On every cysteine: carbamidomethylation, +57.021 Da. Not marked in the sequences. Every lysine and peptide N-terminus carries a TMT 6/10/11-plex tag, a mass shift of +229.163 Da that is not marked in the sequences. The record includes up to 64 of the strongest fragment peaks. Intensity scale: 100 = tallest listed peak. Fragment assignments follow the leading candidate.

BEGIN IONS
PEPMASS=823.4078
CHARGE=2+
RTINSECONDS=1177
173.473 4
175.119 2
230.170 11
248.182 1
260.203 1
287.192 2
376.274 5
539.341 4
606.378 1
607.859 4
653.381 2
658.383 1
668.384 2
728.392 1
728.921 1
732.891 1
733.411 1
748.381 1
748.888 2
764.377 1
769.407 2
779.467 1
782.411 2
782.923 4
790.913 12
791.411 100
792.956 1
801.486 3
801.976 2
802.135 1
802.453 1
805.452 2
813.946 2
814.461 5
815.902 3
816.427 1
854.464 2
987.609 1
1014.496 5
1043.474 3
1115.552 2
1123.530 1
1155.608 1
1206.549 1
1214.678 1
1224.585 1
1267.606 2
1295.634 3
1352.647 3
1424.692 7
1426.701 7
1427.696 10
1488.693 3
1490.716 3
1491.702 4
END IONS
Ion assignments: 376.274: y1 +K | 539.341: y2 +Y | 668.384: y3 +E | 854.464: y4 +W | 1014.496: y5 +C | 1115.552: y6 +T | 287.192: b1 +G | 1295.634: y8-64 | 1206.549: b8-64 | 791.411: p-64^2 | 230.170: cleaved tag
Best hit: GPM(ox)TCWEYK
Assignment confidence: 0.90
PTMs: oxidation on M3
Precursor error: -2.1 ppm
Matched intensity: 55%
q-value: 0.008
Protein: 5-methyltetrahydropteroyltriglutamate--homocysteine S-methyltransferase (CHLRE_03g180750v5, A8JH37)
Position in protein: 549-557
Species: Chlamydomonas reinhardtii
Residues whose order the peaks leave open: P2-M3

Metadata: Origin (species): Chlamydomonas reinhardtii. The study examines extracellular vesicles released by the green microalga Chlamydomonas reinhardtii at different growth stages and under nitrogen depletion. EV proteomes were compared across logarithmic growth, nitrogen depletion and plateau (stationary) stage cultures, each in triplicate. Experimental condition: material: extracellular vesicles from culture medium. Protease: trypsin. Fragment spectra were generated by HCD and measured on Orbitrap Fusion.